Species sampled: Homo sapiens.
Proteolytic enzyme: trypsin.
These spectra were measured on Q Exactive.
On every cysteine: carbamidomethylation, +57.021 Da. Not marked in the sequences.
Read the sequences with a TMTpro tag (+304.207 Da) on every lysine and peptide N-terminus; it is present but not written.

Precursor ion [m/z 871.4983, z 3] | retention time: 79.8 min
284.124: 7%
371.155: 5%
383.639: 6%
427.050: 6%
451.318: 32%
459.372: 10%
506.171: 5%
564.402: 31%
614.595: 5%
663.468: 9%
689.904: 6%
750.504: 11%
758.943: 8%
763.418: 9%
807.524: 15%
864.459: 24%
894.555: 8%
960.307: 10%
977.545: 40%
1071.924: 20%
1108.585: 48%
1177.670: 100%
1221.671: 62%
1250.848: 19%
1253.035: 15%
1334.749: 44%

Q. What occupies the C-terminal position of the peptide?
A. Lysine, symbol K.

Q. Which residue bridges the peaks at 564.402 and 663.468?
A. Observed difference: 99.066. Matching residue: valine (V). Residue mass: 99.068.

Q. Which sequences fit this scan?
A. ESLETLMLITPADSGSVLK (confidence 0.99)

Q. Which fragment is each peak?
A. 451.318 y1, 564.402 y2, 663.468 y3, 750.504 y4, 807.524 y5, 894.555 y6, 1177.670 y9, 763.418 b4, 864.459 b5, 977.545 b6, 1108.585 b7, 1221.671 b8, 1334.749 b9, 284.124 internal PAD, 371.155 internal PADS

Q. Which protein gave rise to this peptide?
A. Band 4.1-like protein 5 (EPB41L5, Q9HCM4), residues 611 to 629.

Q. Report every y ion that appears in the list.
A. y1, y2, y3, y4, y5, y6 and y9.